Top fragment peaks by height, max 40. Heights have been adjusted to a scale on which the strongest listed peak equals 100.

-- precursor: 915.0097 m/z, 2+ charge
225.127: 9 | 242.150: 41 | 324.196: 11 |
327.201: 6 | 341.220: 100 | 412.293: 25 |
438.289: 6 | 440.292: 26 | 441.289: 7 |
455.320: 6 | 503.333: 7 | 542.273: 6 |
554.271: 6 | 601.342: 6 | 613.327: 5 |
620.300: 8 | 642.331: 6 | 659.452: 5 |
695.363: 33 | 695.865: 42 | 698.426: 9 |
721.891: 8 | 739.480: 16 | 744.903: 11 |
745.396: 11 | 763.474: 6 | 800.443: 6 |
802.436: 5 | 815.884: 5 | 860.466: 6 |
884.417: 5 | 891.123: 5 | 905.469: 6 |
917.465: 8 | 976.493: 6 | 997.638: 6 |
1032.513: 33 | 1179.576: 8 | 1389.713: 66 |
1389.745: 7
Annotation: 860.47: y7, 1032.51: y9, 1179.58: y10, 1389.71: y12, 695.36: y12 2+, 744.90: y13 2+, 242.15: b2, 341.22: b3, 440.29: b4, 225.13: b2-NH3, 324.20: b3-NH3, 412.29: a4, 327.20: QVV internal, 695.87: y12 2+ M+1
Ranked matches: {"LQVVPLFGDMQIELAR": "90%"}
Modifications: none
Chemical formula: C83H137N21O23S
Theoretical neutral mass: 1827.9917 Da
Bond coverage: 6 of 15
Precursor neutral mass: 1828.005 Da
Specificity: one end was not made by the enzyme
Residues whose order the peaks leave open: L1-Q2, P5-L6, G8-D9, M10-R16

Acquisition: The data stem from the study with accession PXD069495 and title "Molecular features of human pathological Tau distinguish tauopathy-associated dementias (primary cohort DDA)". The sample analysed here came from Homo sapiens. Sample details: material: cerebral cortex; clinical group: chronic traumatic encephalopathy; extract: sarkosyl-insoluble fraction. The sample was digested using trypsin. The experiment used timsTOF Pro as its mass spectrometer.